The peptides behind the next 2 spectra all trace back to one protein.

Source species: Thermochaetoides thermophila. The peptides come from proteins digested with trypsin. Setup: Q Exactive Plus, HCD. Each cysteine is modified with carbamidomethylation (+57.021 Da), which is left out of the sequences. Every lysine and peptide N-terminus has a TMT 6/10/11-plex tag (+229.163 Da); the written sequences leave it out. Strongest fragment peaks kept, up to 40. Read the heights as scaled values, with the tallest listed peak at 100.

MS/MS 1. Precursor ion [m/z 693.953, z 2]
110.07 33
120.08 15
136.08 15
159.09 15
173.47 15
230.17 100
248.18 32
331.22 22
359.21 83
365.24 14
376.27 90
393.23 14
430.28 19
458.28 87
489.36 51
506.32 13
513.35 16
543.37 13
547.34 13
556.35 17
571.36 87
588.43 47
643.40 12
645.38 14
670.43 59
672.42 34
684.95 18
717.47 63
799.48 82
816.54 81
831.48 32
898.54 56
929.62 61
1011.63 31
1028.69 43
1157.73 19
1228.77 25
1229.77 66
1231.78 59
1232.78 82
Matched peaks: y1 +K 376.27; y2 +L 489.36; y3 +V 588.43; y4 +E 717.47; y5 +V 816.54; y6 +I 929.62; y7 +V 1028.69; b1 +E 359.21; b2 +V 458.28; b3 +I 571.36; b4 +V 670.43; b5 +E 799.48; b6 +V 898.54; b7 +L 1011.63; a1 331.22; a2 430.28; a3 543.37; parent-H2O++ 684.95; tag ion 230.17
ID: EVIVEVLK [almost certain]

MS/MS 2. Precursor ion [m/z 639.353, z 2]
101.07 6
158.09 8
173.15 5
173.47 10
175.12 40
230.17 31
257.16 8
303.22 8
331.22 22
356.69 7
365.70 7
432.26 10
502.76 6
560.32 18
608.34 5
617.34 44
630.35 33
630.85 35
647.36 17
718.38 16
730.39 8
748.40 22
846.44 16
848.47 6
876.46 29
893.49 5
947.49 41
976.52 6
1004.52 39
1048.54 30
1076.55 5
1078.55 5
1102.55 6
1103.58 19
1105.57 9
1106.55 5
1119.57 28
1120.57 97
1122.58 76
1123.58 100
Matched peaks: y1 +R 175.12; y6 718.38; y7 +Q 846.44; y8 +T 947.49; b1 +T 331.22; b2 +T 432.26; b3 +Q 560.32; b4 +S 647.36; b5 +T 748.40; b6 +Q 876.46; b7 +Q 1004.52; b8 +V 1103.58; y1-NH3 158.09; y2-NH3 257.16; b5-H2O 730.39; a1 303.22; a6 848.47; a7 976.52; parent-H2O++ 630.35; immonium Q 101.07; tag ion 230.17; parent-H2O++ isotope 630.85
ID: TTQSTQQVR [almost certain]

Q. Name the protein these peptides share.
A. Pentafunctional AROM polypeptide (CTHT_0008860, G0S061, Chaetomium thermophilum).